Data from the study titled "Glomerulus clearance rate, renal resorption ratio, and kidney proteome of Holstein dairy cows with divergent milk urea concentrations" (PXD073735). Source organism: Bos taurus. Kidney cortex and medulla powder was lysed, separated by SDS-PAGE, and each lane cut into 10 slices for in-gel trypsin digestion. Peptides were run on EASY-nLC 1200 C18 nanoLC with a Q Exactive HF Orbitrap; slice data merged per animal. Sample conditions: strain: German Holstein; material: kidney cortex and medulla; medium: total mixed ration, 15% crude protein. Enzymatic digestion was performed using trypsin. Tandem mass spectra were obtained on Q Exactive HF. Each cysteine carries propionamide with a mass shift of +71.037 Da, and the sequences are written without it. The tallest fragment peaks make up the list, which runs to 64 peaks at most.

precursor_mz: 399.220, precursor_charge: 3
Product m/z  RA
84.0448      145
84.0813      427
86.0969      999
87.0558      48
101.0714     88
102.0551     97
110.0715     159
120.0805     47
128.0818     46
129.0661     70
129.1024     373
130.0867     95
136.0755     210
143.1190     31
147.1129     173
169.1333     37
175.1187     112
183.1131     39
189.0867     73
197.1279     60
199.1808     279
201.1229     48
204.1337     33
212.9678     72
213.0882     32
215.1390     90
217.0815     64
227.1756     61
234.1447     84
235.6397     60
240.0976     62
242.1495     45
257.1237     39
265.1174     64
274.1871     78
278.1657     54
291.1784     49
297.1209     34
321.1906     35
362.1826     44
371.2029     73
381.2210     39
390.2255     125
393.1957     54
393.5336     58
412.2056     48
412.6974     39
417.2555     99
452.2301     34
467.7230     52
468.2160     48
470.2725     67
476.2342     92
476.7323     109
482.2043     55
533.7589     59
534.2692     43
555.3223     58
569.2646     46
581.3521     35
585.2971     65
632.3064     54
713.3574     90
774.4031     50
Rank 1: LIQQGADVHSK (0.99)
Explained intensity: 60% | Cleavages seen: 7 of 10 | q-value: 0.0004 | From protein: TSC complex subunit 1 (TSC1, A0AAA9SWW0) | Position in protein: 649-659 | Protein's organism: Bos taurus
Peak labels: 147.1129 y1, 234.1447 y2, 371.2029 y3, 470.2725 y4, 235.6397 y4 2+, 585.2971 y5, 713.3574 y7, 227.1756 b2, 129.1024 y1-H2O, 130.0867 y1-NH3, 412.2056 y8-H2O 2+, 412.6974 y8-NH3 2+, 476.2342 y9-H2O 2+, 476.7323 y9-NH3 2+, 199.1808 a2, 129.0661 GA internal, 242.1495 IQ internal, 257.1237 QQ internal, 84.0448 imm. Q-NH3, 84.0813 imm. K-NH3, 86.0969 imm. L/I, 101.0714 imm. Q, 110.0715 imm. H